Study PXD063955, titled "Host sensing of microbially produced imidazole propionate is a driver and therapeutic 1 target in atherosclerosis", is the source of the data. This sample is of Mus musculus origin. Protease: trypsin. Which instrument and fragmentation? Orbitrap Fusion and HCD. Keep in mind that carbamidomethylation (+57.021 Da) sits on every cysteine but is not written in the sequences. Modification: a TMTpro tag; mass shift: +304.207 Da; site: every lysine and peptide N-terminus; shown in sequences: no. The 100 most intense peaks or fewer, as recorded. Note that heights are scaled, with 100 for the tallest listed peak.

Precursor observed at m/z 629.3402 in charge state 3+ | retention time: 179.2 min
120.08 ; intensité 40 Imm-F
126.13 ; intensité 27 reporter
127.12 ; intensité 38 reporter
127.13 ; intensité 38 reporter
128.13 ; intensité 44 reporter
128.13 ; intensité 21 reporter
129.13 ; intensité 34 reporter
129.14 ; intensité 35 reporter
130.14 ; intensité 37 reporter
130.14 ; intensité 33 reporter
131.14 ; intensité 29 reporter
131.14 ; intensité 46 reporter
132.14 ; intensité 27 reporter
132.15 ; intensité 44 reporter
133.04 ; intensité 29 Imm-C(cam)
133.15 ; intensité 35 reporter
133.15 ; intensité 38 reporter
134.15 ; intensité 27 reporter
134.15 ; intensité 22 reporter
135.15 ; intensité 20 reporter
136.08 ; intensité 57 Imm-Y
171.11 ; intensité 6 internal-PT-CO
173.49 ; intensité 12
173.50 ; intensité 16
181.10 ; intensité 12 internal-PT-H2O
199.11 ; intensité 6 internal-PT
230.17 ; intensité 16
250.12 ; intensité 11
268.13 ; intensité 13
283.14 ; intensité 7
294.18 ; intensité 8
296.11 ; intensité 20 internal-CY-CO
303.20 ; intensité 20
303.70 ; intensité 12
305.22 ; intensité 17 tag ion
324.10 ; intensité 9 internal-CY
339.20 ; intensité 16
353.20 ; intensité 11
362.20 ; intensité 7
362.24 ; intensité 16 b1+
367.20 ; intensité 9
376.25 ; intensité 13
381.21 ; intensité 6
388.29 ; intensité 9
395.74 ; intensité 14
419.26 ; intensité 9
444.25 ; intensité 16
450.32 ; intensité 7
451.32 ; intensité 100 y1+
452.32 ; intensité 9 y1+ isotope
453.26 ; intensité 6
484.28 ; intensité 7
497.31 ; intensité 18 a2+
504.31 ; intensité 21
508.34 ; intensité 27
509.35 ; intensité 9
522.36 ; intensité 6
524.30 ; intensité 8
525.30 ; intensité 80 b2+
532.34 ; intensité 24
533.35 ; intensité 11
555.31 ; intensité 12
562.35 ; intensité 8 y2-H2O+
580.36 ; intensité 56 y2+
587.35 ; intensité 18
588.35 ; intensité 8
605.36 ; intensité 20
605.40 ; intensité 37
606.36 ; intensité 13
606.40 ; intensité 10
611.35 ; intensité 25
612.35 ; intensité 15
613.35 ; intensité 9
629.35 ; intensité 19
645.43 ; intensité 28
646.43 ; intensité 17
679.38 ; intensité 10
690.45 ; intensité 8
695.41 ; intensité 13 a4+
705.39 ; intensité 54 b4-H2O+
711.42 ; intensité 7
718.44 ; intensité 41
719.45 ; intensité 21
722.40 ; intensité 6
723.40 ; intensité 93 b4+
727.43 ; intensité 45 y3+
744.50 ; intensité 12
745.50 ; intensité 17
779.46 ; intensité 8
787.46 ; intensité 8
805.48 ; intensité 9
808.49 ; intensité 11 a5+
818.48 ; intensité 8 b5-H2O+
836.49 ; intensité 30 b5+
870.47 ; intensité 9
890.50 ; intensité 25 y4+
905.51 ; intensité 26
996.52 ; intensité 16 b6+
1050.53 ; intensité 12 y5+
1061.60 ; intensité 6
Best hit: GYPTICYFEK
ID confidence: secure, 99%
PTMs: only the fixed ones
Matched intensity: 64%
Backbone bonds with an ion: 8 of 9
Protein match: Protein disulfide-isomerase A5 (Pdia5, Q921X9)
Residues: 224-233
Organism: Mus musculus
Observed mass: 1884.999 Da